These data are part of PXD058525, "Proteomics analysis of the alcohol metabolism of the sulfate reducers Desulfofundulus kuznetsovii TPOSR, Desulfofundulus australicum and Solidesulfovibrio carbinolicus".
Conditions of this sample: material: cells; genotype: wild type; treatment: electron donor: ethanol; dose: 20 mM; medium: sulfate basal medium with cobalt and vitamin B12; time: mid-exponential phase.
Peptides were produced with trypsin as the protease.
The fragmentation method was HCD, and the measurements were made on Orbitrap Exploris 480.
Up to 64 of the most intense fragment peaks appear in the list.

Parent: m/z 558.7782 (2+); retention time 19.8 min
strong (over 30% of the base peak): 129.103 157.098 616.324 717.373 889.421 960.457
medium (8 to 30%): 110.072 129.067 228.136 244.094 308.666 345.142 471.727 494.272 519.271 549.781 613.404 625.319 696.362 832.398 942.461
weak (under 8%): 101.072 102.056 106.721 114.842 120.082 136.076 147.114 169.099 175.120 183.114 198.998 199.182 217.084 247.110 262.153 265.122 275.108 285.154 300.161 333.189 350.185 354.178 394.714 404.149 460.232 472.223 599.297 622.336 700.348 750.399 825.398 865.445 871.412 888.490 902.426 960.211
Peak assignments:
mz,ion
129.103,a2
960.457,y9
616.324,y5
889.421,y8
157.098,b2
717.373,y6
832.398,y7
471.727,y9-H2O 2+
308.666,y5 2+
228.136,b3
244.094,internal AGD
519.271,y4
345.142,internal AGDT
129.067,internal AG
175.120,y1
871.412,y8-H2O
262.153,y2
333.189,y3
350.185,y6-H2O 2+
599.297,y5-NH3
101.072,internal AG-CO
700.348,y6-NH3
472.223,y9-NH3 2+
217.084,internal DT
285.154,b4
Best candidate: GVAGDTPWASR
Match confidence: 99%
Close rivals: n/a
Mods: none
Chemical formula: C48H73N15O16
Mass error: +5.3 ppm
Explained intensity: 78%
Backbone bonds with an ion: 9 of 10
Neutral mass: 1115.542 Da
Order not shown by the fragments: G1-V2